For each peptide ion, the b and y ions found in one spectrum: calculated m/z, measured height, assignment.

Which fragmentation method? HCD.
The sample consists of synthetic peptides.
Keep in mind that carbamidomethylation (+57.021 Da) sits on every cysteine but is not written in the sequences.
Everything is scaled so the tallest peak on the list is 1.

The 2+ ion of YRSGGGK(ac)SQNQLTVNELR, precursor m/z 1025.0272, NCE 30
175.119:0.610(y1) 288.203:1.000(y2) 320.172:0.150(b2)
417.246:0.060(y3) 531.289:0.210(y4) 603.286:0.060(b11++)
630.357:0.080(y5) 731.405:0.190(y6) 748.374:0.150(b7)
844.489:0.090(y7) 963.464:0.060(b9) 972.547:0.140(y8)
1077.507:0.060(b10) 1086.590:0.160(y9) 1214.649:0.070(y10)
1301.681:0.160(y11) 1518.766:0.080(b14) 1729.883:0.060(y16)
1761.851:0.210(b16)

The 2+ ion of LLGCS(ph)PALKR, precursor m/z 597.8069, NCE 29
175.119:0.240(y1) 227.175:0.390(b2) 284.197:0.110(b3)
292.698:0.070(y5++) 303.214:0.140(y2) 376.197:0.020(y6++)
416.298:0.060(y3) 444.228:0.040(b4) 456.212:0.070(y7++)
484.723:1.000(y8++) 487.335:0.030(y4) 541.265:0.620(y9++)
584.388:0.750(y5) 611.226:0.010(b5) 751.386:0.120(y6)
911.417:0.040(y7) 968.438:0.640(y8) 1020.495:0.030(b9)
1081.522:0.040(y9)

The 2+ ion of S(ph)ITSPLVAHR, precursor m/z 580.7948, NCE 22
175.119:0.090(y1) 281.090:0.120(b2) 312.178:0.110(y2)
346.714:0.120(y6++) 382.137:0.170(b3) 383.215:0.310(y3)
390.230:0.150(y7++) 440.754:0.610(y8++) 469.169:0.060(b4)
482.283:0.110(y4) 497.296:0.120(y9++) 595.367:0.040(y5)
679.306:0.020(b6) 692.420:1.000(y6) 778.375:0.020(b7)
779.452:0.450(y7) 880.500:0.300(y8) 986.471:0.040(b9)

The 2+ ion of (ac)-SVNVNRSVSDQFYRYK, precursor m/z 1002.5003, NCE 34
147.113:0.070(y1) 229.118:0.070(b2) 310.176:0.160(y2)
343.161:0.390(b3) 442.230:0.130(b4) 466.277:0.060(y3)
629.341:0.060(y4) 712.374:0.110(b6) 724.868:0.040(y11++)
781.889:0.030(y12++) 799.406:0.040(b7) 831.423:0.050(y13++)
847.916:0.260(b14++) 888.445:0.090(y14++) 898.474:0.090(b8)
904.468:0.860(y6) 929.448:0.120(b15++) 985.506:0.210(b9)
1100.533:1.000(b10) 1106.526:0.070(y8) 1205.595:0.070(y9)
1228.592:0.070(b11) 1292.627:0.140(y10) 1375.660:0.090(b12)
1538.723:0.050(b13)

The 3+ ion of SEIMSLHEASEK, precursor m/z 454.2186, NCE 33
147.113:0.450(y1) 217.082:1.000(b2) 276.155:0.070(y2)
330.166:0.080(b3) 350.667:0.540(y6++) 363.187:0.130(y3)
407.209:0.200(y7++) 434.225:0.280(y4) 450.725:0.530(y8++)
516.245:0.760(y9++) 563.267:0.470(y5) 572.787:0.210(y10++)
700.326:0.740(y6) 813.410:0.250(y7) 900.442:0.890(y8)
998.461:0.020(b9) 1031.483:0.290(y9)

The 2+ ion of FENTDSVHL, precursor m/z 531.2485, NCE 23
269.161:0.120(y2) 277.118:0.670(b2) 368.229:0.020(y3)
391.161:0.090(b3) 393.193:0.040(y7++) 455.261:0.080(y4)
457.714:0.030(y8++) 465.701:0.080(b8++) 492.209:0.040(b4)
570.288:0.150(y5) 607.236:0.030(b5) 671.336:0.210(y6)
785.379:1.000(y7) 914.421:0.150(y8)

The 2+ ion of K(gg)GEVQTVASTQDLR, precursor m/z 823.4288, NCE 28
175.119:0.100(y1) 288.203:0.450(y2) 300.167:0.140(b2)
403.230:0.100(y3) 429.209:0.440(b3) 528.278:0.550(b4)
531.289:0.090(y4) 632.336:0.160(y5) 656.336:0.270(b5)
719.368:0.480(y6) 757.384:0.150(b6) 790.405:0.950(y7)
856.452:0.330(b7) 889.474:0.430(y8) 927.489:0.170(b8)
990.521:0.930(y9) 1014.521:0.050(b9) 1118.580:1.000(y10)
1217.648:0.500(y11) 1346.691:0.210(y12) 1358.655:0.110(b12)
1403.713:0.190(y13)

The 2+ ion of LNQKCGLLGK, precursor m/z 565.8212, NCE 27
147.113:0.500(y1) 204.134:1.000(y2) 317.218:0.480(y3)
452.258:0.080(y8++) 484.288:0.540(b4) 487.324:0.280(y5)
509.279:0.750(y9++) 644.318:0.120(b5) 647.354:0.900(y6)
814.424:0.330(b7) 903.508:0.100(y8) 927.508:0.460(b8)
984.530:0.140(b9) 1017.551:0.280(y9)